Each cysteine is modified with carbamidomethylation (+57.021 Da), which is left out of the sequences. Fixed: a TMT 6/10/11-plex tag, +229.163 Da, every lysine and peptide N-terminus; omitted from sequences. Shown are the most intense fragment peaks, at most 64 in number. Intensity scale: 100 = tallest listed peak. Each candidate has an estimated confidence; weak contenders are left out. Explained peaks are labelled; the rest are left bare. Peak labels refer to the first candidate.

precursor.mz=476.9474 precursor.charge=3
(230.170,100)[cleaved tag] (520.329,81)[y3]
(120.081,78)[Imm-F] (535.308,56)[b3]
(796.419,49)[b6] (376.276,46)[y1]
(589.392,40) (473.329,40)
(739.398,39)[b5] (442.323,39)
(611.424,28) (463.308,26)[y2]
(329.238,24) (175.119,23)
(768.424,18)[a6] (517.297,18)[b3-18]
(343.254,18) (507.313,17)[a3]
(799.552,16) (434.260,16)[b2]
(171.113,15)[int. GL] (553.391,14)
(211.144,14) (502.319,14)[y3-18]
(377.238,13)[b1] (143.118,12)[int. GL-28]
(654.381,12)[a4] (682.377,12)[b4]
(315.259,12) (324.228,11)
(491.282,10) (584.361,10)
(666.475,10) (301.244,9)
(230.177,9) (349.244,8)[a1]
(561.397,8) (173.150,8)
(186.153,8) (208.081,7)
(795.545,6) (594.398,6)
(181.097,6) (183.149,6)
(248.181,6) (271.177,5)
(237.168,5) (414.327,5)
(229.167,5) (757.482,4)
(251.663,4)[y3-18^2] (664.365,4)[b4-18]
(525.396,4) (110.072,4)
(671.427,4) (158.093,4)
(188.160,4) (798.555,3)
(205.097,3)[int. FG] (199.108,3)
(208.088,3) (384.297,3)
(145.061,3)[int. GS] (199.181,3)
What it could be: {"FGTFGGLGSK": "99%"}
Mods: only the fixed ones | Formula: C61[13C]8H107N13[15N]2O17 | Monoisotopic mass: 1427.8178 Da | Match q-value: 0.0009 | Protein match: Neuroblast differentiation-associated protein AHNAK (AHNAK, Q09666) | Residues: 5822-5831 | Taxon: Homo sapiens | Stretches of unproven order: none

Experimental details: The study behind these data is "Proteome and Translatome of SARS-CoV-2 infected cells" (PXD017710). Origin (species): Homo sapiens. The sample: run type: fraction series; material: cells; fraction: 8. The protease used was trypsin. Instrument and fragmentation method: Q Exactive HF, HCD.